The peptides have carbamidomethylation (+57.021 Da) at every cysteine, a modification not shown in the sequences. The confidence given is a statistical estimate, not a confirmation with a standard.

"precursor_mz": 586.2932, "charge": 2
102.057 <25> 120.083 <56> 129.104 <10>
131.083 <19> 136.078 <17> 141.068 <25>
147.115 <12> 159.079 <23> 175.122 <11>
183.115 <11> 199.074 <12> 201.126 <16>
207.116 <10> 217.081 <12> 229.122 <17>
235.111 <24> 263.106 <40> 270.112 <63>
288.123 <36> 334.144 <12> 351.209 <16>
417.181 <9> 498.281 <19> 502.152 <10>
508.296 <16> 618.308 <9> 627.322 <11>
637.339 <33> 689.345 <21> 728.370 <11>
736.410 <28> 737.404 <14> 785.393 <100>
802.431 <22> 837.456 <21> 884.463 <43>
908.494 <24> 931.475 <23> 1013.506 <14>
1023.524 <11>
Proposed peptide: ASEVGTEFGFK
Estimated confidence: 99%
Runners-up: -
Modifications: none
Molecular formula: C53H78N12O18
Theoretical neutral mass: 1170.5557 Da
Error: +13.8 ppm
Neutral mass: 1170.572 Da
Fragment ions: 102.057 -> E immonium; 120.083 -> F immonium; 129.104 -> y1-18; 131.083 -> a2; 141.068 -> b2-18; 147.115 -> y1; 159.079 -> b2; 201.126 -> internal EV-28; 229.122 -> internal EV; 270.112 -> b3-18; 288.123 -> b3; 351.209 -> y3; 498.281 -> y4; 627.322 -> y5; 728.370 -> y6; 785.393 -> y7; 884.463 -> y8; 1013.506 -> y9
Probable second peptide in the scan: FDATVEVAYR (2+, m/z 585.80): 175.122 -> y1; 263.106 -> b2; 334.144 -> b3; 508.296 -> y4; 637.339 -> y5; 736.410 -> y6; 837.456 -> y7; 908.494 -> y8; 1023.524 -> y9

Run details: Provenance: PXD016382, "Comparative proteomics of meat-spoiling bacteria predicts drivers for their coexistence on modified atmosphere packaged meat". The enzyme used for digestion was trypsin. Which instrument and fragmentation? Q Exactive HF-X and HCD.